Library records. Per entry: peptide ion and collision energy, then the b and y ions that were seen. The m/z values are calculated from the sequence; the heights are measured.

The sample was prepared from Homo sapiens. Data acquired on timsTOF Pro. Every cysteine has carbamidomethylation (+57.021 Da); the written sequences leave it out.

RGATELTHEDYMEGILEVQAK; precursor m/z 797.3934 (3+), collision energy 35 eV
> mass=433.7276;height=6235 = b8++
> mass=445.2769;height=7411 = y4+
> mass=498.2489;height=9999 = b9++
> mass=515.2573;height=3235 = b5+
> mass=555.7623;height=4646 = b10++
> mass=574.3195;height=5942 = y5+
> mass=628.3413;height=6176 = b6+
> mass=637.2940;height=5707 = b11++
> mass=640.8314;height=4707 = y11++
> mass=687.4036;height=3235 = y6+
> mass=702.8143;height=5766 = b12++
> mass=729.3890;height=2646 = b7+
> mass=767.3356;height=4353 = b13++
> mass=795.8463;height=5117 = b14++
> mass=800.4876;height=529 = y7+
> mass=831.3956;height=6118 = y14++
> mass=857.5091;height=2529 = y8+
> mass=866.4479;height=5351 = b8+
> mass=881.9194;height=9765 = y15++
> mass=938.4615;height=2412 = y16++
> mass=986.5517;height=1352 = y9+
> mass=995.4905;height=4528 = b9+
> mass=1117.5922;height=4707 = y10+

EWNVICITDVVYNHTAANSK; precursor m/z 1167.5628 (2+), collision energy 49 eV
> mass=529.2405;height=5781 = b4+
> mass=728.3686;height=6625 = y7+
> mass=802.3552;height=4577 = b6+
> mass=842.4115;height=9999 = y8+
> mass=915.4393;height=8432 = b7+
> mass=1016.4870;height=1205 = b8+
> mass=1230.5824;height=3012 = b10+
> mass=1419.6863;height=6386 = y13+

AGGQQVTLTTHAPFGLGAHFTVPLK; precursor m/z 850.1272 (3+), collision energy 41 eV
> mass=314.1459;height=5903 = b4+
> mass=541.2729;height=5600 = b6+
> mass=557.3657;height=4819 = y5+
> mass=642.3206;height=4880 = b7+
> mass=643.8664;height=9999 = y12++
> mass=692.3928;height=4880 = y13++
> mass=727.9114;height=5361 = y14++
> mass=755.4046;height=5483 = b8+
> mass=796.4408;height=7289 = y15++
> mass=841.4930;height=2832 = y7+
> mass=854.4443;height=3132 = b18++
> mass=897.4885;height=5239 = y17++
> mass=922.9738;height=1566 = b19++
> mass=954.0305;height=7109 = y18++
> mass=957.5000;height=542 = b10+
> mass=969.5516;height=3735 = y9+
> mass=1004.5544;height=4758 = y19++
> mass=1054.0886;height=7289 = y20++
> mass=1094.5590;height=2469 = b11+
> mass=1096.5660;height=5180 = b22++
> mass=1118.1179;height=4577 = y21++
> mass=1139.6571;height=5122 = y11+
> mass=1165.5961;height=602 = b12+
> mass=1286.7256;height=1205 = y12+
> mass=1383.7783;height=4277 = y13+
> mass=1454.8154;height=3132 = y14+

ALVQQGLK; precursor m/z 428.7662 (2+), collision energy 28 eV
> mass=260.1969;height=2522 = y2+
> mass=317.2183;height=5766 = y3+
> mass=445.2769;height=5449 = y4+
> mass=573.3355;height=9999 = y5+
> mass=672.4039;height=8783 = y6+
> mass=785.4880;height=3647 = y7+

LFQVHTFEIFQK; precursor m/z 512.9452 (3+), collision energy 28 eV
> mass=422.2398;height=3086 = y3+
> mass=574.8086;height=4148 = y9++
> mass=638.8379;height=5693 = y10++
> mass=664.3665;height=4575 = y5+
> mass=712.3721;height=6967 = y11++
> mass=873.4617;height=2021 = b7+
> mass=912.4825;height=9999 = y7+
> mass=1002.5043;height=3618 = b8+
> mass=1049.5415;height=2127 = y8+
> mass=1148.6099;height=3457 = y9+

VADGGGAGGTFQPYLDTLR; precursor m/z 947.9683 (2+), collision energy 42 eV
> mass=286.1397;height=3093 = b3+
> mass=288.2030;height=2401 = y2+
> mass=343.1612;height=1732 = b4+
> mass=389.2507;height=3886 = y3+
> mass=400.1827;height=3342 = b5+
> mass=457.2041;height=4035 = b6+
> mass=504.2776;height=2351 = y4+
> mass=528.2413;height=3144 = b7+
> mass=585.2627;height=2054 = b8+
> mass=617.3617;height=2129 = y5+
> mass=642.2842;height=1708 = b9+
> mass=743.3318;height=1584 = b10+
> mass=780.4250;height=1188 = y6+
> mass=877.4778;height=9999 = y7+
> mass=890.4003;height=1510 = b11+
> mass=1005.5364;height=3069 = y8+
> mass=1018.4589;height=2649 = b12+
> mass=1152.6047;height=2153 = y9+
> mass=1253.6525;height=2773 = y10+
> mass=1310.6740;height=1411 = y11+
> mass=1367.6954;height=1262 = y12+
> mass=1391.6591;height=1015 = b15+
> mass=1438.7325;height=2203 = y13+
> mass=1495.7540;height=817 = y14+

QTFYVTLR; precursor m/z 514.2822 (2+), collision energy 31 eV
> mass=230.1135;height=7231 = b2+
> mass=389.2507;height=3396 = y3+
> mass=488.3191;height=5346 = y4+
> mass=651.3824;height=9999 = y5+
> mass=798.4509;height=2390 = y6+
> mass=899.4985;height=4401 = y7+

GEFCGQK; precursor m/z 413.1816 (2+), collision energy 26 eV
> mass=275.1714;height=5546 = y2+
> mass=332.1928;height=7738 = y3+
> mass=492.2235;height=5956 = y4+
> mass=494.1704;height=4589 = b4+
> mass=639.2919;height=9999 = y5+
> mass=768.3345;height=6782 = y6+